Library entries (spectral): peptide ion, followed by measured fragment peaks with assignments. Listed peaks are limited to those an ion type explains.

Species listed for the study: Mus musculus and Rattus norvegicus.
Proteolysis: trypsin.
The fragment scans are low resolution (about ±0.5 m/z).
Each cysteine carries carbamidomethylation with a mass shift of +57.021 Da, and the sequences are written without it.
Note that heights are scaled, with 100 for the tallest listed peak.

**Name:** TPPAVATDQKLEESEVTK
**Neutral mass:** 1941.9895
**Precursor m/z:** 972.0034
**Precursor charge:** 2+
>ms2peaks
1406.95; 100 [y12]
789.02; 54 [y14 2+]
1305.77; 52 [y11]
1190.55; 49 [y10]
873.03; 38 [y16 2+]
537.48; 27 [b6]
1695.62; 27 [b16]
692.25; 24 [y6]
1191.49; 19 [y10 isotope]
448.33; 12 [b5-H2O]
1062.61; 12 [y9]
735.36; 11 [b8-H2O]
1122.86; 10 [b11]
Estimated confidence: almost certain